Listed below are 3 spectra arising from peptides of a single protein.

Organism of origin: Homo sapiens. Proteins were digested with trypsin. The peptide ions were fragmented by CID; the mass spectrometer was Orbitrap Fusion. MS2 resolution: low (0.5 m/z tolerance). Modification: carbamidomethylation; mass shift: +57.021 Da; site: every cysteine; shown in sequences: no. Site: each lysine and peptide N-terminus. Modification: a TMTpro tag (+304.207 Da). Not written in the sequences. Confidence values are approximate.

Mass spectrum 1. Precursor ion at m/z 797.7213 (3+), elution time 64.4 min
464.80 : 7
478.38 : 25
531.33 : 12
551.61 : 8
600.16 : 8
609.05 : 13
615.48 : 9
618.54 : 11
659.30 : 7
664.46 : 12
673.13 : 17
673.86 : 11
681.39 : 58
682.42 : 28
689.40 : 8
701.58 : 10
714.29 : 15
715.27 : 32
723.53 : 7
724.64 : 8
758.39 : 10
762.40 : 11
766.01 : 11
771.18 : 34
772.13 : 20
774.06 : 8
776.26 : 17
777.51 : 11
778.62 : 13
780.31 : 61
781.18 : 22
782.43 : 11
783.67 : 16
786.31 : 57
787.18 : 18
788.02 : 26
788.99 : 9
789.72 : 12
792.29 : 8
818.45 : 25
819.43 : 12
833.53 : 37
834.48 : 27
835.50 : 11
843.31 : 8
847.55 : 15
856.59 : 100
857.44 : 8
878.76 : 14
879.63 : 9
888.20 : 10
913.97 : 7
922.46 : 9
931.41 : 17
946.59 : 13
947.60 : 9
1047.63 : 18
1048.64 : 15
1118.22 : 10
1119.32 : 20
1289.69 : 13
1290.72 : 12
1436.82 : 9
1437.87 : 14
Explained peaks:
* 531.33 = y5
* 689.40 = y7 +AS
* 833.53 = y9 +GS
* 946.59 = y10 +I
* 1047.63 = y11 +T
* 1289.69 = y13 +NQ
* 1436.82 = y14 +F
* 681.39 = b4
* 818.45 = b5 +H
* 478.38 = b6++ +H
* 609.05 = b8++ +FN
* 673.13 = b9++ +Q
* 723.53 = b10++ +T
* 780.31 = b11++ +I
* 758.39 = y8-H2O
* 464.80 = y10-H2O++
* 778.62 = y15-H2O++
* 771.18 = b11-H2O++
* 682.42 = b4 iso1
* 819.43 = b5 iso1
* 947.60 = y10 iso1
* 1048.64 = y11 iso1
* 1290.72 = y13 iso1
Peptide: SSSDHHFNQTIGSASPSTAR (prob. 0.99)

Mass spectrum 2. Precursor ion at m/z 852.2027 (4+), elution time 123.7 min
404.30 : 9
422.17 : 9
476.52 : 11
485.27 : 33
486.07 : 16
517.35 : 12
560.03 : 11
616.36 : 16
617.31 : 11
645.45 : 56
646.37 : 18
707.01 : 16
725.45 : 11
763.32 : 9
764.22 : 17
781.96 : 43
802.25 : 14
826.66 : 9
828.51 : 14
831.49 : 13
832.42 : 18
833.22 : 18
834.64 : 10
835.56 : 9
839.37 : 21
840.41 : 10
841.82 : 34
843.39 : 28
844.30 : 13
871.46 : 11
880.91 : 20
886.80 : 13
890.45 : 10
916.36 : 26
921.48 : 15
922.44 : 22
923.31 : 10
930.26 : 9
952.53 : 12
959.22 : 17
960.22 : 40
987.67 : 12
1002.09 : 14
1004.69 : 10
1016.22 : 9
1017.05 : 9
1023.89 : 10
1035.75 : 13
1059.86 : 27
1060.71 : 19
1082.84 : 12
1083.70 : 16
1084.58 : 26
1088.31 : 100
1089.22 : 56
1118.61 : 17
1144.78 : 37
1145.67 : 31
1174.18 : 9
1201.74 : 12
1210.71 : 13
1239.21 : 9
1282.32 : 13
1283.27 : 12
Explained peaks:
* 781.96 = y14++
* 1016.22 = y18++
* 1059.86 = y19++ +S
* 1088.31 = y20++ +G
* 1144.78 = y21++ +I
* 1282.32 = y24++ +SGM
* 404.30 = b1 +V
* 517.35 = b2 +I
* 645.45 = b3 +Q
* 843.39 = b5 +PT
* 987.67 = b7 +SG
* 1118.61 = b8 +M
* 922.44 = b15++
* 1035.75 = b17++ +PE
* 725.45 = b4-NH3
* 646.37 = b3 iso1
* 844.30 = b5 iso1
Peptide: VIQPTSGMIGSLSMHPELANAHNVIVTER (prob. 0.99)

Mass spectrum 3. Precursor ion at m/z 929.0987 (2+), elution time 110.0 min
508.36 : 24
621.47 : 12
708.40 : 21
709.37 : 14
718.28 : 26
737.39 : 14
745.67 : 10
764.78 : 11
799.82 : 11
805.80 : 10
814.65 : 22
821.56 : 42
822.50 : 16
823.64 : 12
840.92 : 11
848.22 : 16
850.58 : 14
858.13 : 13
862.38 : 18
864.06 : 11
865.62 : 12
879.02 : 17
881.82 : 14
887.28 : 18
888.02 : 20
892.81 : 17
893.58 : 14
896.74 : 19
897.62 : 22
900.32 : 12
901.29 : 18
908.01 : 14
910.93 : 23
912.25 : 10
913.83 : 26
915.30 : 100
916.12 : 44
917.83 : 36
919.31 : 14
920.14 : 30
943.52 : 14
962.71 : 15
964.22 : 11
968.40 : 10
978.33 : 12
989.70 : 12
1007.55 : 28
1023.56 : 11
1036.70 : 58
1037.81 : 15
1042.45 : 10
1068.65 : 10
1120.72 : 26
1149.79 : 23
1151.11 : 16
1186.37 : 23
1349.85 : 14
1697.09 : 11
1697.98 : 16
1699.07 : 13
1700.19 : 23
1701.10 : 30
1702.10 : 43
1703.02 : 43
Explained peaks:
* 508.36 = y2 +GK
* 621.47 = y3 +L
* 708.40 = y4 +S
* 821.56 = y5 +I
* 1007.55 = y7 +AD
* 1120.72 = y8 +L
* 737.39 = b1 +K
* 850.58 = b2 +L
* 1036.70 = b4 +AD
* 1149.79 = b5 +I
* 1349.85 = b7 +SL
* 920.14 = prec-H2O++
* 822.50 = y5 iso1
* 1037.81 = b4 iso1
Peptide: KLADISLGK (prob. 0.99)

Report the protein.
Desmoglein-1 (DSG1, Q02413).

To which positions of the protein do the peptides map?
KLADISLGK (757-765), VIQPTSGMIGSLSMHPELANAHNVIVTER (926-954), SSSDHHFNQTIGSASPSTAR (1017-1036).

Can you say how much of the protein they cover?
Of 1049 residues, they cover 58 (6%).